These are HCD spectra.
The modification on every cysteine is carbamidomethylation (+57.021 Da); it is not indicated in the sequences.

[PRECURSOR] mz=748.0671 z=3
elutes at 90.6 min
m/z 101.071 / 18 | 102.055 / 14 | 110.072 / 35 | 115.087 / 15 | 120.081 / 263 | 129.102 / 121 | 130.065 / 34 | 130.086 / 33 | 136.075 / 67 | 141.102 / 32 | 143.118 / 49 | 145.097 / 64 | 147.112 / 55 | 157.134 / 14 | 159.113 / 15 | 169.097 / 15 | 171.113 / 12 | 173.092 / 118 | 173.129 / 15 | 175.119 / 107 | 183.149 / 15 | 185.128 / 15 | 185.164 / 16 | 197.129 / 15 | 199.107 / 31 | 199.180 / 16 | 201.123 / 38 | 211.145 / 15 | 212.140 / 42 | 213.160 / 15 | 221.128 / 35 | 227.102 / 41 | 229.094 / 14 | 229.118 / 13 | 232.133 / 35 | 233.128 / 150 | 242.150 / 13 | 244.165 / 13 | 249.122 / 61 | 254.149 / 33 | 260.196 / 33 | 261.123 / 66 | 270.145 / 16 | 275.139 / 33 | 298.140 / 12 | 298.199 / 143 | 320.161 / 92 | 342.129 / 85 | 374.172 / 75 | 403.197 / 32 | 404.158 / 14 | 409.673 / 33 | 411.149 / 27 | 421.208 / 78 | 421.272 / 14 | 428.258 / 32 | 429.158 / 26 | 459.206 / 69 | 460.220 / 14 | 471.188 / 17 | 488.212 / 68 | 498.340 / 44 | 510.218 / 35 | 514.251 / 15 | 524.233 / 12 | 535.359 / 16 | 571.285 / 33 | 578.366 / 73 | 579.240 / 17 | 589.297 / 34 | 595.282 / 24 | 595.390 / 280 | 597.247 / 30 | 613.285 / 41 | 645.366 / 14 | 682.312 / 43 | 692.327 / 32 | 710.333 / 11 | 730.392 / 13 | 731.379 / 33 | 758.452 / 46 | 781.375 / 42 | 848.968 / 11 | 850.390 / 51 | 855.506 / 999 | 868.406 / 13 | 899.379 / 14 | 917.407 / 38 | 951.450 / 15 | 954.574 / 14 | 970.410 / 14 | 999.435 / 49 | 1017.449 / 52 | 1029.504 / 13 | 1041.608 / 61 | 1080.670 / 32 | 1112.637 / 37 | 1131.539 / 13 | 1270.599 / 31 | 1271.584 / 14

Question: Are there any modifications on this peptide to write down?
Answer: Negative.

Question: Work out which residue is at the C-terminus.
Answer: R = arginine.

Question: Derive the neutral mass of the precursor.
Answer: The value is 2241.179 Da, the product of (m/z − 1.00728) and 3.

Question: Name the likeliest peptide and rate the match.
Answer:
- TAFTPAPEDSLASVPYPPLLR, 0.99

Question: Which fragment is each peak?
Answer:
175.12 → y1
498.34 → y4
595.39 → y5
298.20 → y5^2
758.45 → y6
855.51 → y7
428.26 → y7^2
954.57 → y8
1041.61 → y9
1112.64 → y10
173.09 → b2
320.16 → b3
421.21 → b4
589.30 → b6
1017.45 → b10
578.37 → y5-17
403.20 → b4-18
571.29 → b6-18
999.44 → b10-18
1270.60 → b13-18
145.10 → a2
141.10 → int. PA-28
157.13 → int. LA-28
169.10 → int. PA
171.11 → int. TP-28
173.13 → int. SL-28
183.15 → int. PL-28
185.13 → int. LA
197.13 → int. VP
199.11 → int. TP
201.12 → int. SL
211.15 → int. PL
221.13 → int. FT-28
227.10 → int. PE
233.13 → int. PY-28
249.12 → int. FT
261.12 → int. PY
270.15 → int. TPA
298.14 → int. APE
342.13 → int. PED
429.16 → int. PEDS
510.22 → int. PAPED
597.25 → int. PAPEDS
613.29 → int. PEDSLA
102.06 → immonium E
120.08 → immonium F
136.08 → immonium Y

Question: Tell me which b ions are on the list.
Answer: b2, b3, b4, b6 and b10.